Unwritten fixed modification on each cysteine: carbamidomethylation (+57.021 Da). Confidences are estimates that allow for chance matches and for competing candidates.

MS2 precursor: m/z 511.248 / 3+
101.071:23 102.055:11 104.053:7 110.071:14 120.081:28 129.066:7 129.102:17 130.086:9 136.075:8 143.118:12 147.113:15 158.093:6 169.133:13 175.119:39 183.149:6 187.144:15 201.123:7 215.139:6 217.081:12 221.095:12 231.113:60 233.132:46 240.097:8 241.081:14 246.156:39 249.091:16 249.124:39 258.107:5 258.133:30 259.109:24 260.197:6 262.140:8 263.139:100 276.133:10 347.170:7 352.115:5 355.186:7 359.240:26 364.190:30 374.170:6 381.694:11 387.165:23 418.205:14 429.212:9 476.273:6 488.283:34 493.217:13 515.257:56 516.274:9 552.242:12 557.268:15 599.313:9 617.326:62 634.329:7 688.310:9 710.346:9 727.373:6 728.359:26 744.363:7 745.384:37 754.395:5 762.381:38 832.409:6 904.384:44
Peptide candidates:
  AREEAMTDLPAGDR, probability 90%
Modifications: none; Formula: C61H102N20O24S; Taxon: Homo sapiens; Observed mass: 1530.722 Da; Order not shown by the fragments: A1-A5, T7-D8, G12-D13
Fragment assignments:
102.06 → Imm-E
104.05 → Imm-M
158.09 → y1-NH3
175.12 → y1
258.13 → y5++
347.17 → y3
418.21 → y4
515.26 → y5
557.27 → b5
688.31 → b6
904.38 → b8

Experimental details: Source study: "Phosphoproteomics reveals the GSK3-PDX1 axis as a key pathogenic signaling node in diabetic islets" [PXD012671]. Species in the dataset: Homo sapiens and Mus musculus. Conditions of this sample: material: pancreatic islets. Protease used: trypsin. Setup: Q Exactive, HCD.